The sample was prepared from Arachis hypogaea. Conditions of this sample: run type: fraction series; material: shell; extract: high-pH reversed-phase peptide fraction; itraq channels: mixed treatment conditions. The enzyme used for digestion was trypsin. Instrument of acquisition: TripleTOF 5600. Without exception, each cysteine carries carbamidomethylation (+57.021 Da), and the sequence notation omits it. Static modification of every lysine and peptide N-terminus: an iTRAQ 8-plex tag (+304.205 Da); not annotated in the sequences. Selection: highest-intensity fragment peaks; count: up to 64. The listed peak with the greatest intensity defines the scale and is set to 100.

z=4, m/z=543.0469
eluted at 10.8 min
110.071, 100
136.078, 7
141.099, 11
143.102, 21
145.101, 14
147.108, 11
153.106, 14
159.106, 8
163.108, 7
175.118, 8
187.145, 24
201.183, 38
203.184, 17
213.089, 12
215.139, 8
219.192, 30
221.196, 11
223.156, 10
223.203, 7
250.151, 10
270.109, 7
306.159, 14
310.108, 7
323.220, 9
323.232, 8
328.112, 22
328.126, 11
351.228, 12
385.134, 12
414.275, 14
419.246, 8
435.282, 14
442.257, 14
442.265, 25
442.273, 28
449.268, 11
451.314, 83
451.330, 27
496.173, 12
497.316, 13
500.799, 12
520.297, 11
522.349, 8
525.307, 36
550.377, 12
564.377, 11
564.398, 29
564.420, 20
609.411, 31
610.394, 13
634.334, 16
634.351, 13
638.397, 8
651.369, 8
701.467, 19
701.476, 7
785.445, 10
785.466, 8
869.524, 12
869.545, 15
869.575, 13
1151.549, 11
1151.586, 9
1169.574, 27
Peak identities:
451.314 → y1
564.398 → y2
701.467 → y3
351.228 → y3 2+
869.545 → y5
435.282 → y5 2+
500.799 → y6 2+
442.273 → b1
785.445 → b4
1169.574 → b8
525.307 → b2-H2O
638.397 → b3-H2O
1151.549 → b8-H2O
414.275 → a1
270.109 → int GPD
328.112 → int PDD
385.134 → int GPDD
110.071 → immonium H
Candidates, best first: {"HTIEGPDDMPAHIK": 0.50, "HTLEGPDDMPAHIK": 0.50}
The sequence fits with Ile and with Leu.